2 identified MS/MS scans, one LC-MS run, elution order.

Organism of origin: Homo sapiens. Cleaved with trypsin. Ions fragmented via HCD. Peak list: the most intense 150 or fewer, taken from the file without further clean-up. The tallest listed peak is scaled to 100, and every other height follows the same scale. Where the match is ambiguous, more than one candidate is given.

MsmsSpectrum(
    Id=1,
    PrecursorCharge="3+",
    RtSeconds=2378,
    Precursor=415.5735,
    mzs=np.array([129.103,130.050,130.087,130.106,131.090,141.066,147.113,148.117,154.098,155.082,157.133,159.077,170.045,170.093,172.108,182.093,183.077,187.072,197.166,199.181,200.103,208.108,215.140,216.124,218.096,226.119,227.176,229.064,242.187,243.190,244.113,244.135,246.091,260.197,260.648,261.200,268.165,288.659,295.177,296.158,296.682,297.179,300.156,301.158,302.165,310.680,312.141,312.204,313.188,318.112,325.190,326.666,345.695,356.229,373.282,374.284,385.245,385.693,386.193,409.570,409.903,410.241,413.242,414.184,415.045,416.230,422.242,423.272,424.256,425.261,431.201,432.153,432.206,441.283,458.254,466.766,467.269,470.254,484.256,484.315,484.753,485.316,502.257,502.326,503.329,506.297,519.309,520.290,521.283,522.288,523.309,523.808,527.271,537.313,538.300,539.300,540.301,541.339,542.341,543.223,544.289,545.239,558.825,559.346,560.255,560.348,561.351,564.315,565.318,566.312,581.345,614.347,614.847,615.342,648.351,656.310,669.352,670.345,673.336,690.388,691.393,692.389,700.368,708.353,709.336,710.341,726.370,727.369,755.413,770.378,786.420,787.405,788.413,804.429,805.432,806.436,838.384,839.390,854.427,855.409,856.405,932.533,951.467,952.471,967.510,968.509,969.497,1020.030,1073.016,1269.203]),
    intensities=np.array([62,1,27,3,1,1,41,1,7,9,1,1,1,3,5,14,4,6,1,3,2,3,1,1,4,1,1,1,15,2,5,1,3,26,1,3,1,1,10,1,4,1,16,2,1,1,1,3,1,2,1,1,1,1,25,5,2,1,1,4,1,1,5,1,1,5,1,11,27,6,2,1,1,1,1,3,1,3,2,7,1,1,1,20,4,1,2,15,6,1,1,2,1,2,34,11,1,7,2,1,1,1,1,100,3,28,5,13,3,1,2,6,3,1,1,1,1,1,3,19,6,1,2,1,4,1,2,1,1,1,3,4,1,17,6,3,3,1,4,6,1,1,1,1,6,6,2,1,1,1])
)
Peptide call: QALKNMGEILK 99%
Matched peaks: y1-H2O at 129.103, y1-NH3 at 130.087, y1-H2O iso1 at 130.106, y1-NH3 iso1 at 131.090, y1 at 147.113, y1 iso1 at 148.117, internal GE-CO at 159.077, a2 at 172.108, b2-H2O at 182.093, b2-NH3 at 183.077, internal GE at 187.072, internal IL-CO at 199.181, b2 at 200.103, internal NM-CO at 218.096, internal IL at 227.176, y2-H2O at 242.187, y2-H2O iso1 at 243.190, internal NM at 246.091, y2 at 260.197, y2 iso1 at 261.200, b3-H2O at 295.177, b3-NH3 at 296.158, internal GEI at 300.156, internal GEI iso1 at 301.158, b3 at 313.188, internal MGE at 318.112, y6++ at 345.695, internal LKN at 356.229, y3 at 373.282, y3 iso1 at 374.284, precursor-H2O+++ at 409.570, precursor-H2O+++ iso1 at 409.903, precursor-H2O+++ iso2 at 410.241, internal GEIL at 413.242, b4-H2O at 423.272, b4-NH3 at 424.256, b4-NH3 iso1 at 425.261, internal NMGE at 432.153, b4 at 441.283, y8-NH3++ at 458.254, y8++ at 466.766, y8++ iso1 at 467.269, b9-H2O++ at 484.256, y4-H2O at 484.315, b9-H2O++ iso1 at 484.753, y4-H2O iso1 at 485.316, y4 at 502.326, y4 iso1 at 503.329, y9++ at 523.309, b5-H2O at 537.313, b5-NH3 at 538.300, b5-NH3 iso1 at 539.300, b5-NH3 iso2 at 540.301, y5-H2O at 541.339, y5-H2O iso1 at 542.341, y10++ at 558.825, y5 at 559.346, y5 iso1 at 560.348, y5 iso2 at 561.351, y6 at 690.388, y6 iso1 at 691.393, y7-H2O at 786.420, y7-NH3 at 787.405, y7-NH3 iso1 at 788.413, y7 at 804.429, y7 iso1 at 805.432, y7 iso2 at 806.436, b8-H2O at 854.427, b8-NH3 at 855.409, b8-NH3 iso1 at 856.405, y8 at 932.533, b9-H2O at 967.510, b9-H2O iso1 at 968.509

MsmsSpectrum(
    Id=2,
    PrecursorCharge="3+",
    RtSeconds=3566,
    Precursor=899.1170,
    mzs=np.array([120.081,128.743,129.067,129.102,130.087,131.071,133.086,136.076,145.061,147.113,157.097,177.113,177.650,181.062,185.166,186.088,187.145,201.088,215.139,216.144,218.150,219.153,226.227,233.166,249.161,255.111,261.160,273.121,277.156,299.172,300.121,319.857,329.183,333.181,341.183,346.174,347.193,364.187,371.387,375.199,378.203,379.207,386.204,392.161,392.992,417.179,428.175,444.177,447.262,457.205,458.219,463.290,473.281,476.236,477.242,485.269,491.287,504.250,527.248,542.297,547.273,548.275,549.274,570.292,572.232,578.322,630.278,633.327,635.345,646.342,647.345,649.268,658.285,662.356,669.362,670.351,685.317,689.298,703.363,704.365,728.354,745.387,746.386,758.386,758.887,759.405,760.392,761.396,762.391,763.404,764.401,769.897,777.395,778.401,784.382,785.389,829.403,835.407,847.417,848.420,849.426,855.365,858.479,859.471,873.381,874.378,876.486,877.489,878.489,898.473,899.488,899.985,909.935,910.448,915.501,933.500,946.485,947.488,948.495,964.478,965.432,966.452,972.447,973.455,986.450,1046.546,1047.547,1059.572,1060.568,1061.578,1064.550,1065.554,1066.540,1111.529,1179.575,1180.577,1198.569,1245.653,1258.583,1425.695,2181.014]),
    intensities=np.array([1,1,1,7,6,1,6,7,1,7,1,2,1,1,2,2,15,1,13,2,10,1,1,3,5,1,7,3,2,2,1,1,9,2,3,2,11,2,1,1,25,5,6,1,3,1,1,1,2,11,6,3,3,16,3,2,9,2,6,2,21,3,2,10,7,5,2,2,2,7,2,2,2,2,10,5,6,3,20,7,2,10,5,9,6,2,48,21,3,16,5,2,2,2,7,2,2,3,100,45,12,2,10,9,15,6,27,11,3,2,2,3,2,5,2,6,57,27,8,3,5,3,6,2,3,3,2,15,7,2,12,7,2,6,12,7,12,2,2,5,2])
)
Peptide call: TIYISGQIGMDPSSGQLVSGGVAEEAK selected as M+1 90%
Matched peaks: y1-H2O at 129.102, y1-NH3 at 130.087, Imm-Y at 136.076, internal SG at 145.061, y1 at 147.113, internal GV at 157.097, internal GQ at 186.088, a2 at 187.145, internal AE at 201.088, b2 at 215.139, b2 iso1 at 216.144, y2 at 218.150, y2 iso1 at 219.153, internal IY-CO at 249.161, internal SGQ-H2O at 255.111, internal SGQ at 273.121, internal IY at 277.156, internal GQI at 299.172, internal DPS at 300.121, y3-H2O at 329.183, internal YIS-H2O at 346.174, y3 at 347.193, internal YIS at 364.187, b3 at 378.203, b3 iso1 at 379.207, internal ISGQ at 386.204, internal IGMD at 417.179, internal PSSGQ at 457.205, a4 at 463.290, b4-H2O at 473.281, y4 at 476.236, y4 iso1 at 477.242, b4 at 491.287, y5 at 547.273, y5 iso1 at 548.275, internal PSSGQL at 570.292, b5 at 578.322, b6 at 635.345, y6 at 646.342, y6 iso1 at 647.345, y7 at 703.363, y7 iso1 at 704.365, b7-H2O at 745.387, b7-H2O iso1 at 746.386, y16++ at 758.386, y16++ iso1 at 758.887, y8 at 760.392, y8 iso1 at 761.396, b7 at 763.404, b7 iso1 at 764.401, y9-H2O at 829.403, y9 at 847.417, y9 iso1 at 848.420, y9 iso2 at 849.426, b8-H2O at 858.479, b8 at 876.486, b8 iso1 at 877.489, b8 iso2 at 878.489, y19++ at 909.935, b9-H2O at 915.501, b9 at 933.500, y10 at 946.485, y10 iso1 at 947.488, y10 iso2 at 948.495, b10-H2O at 1046.546, b10-H2O iso1 at 1047.547, y11 at 1059.572, y11 iso1 at 1060.568, y11 iso2 at 1061.578, b10 at 1064.550, b10 iso1 at 1065.554, b11 at 1179.575, b11 iso1 at 1180.577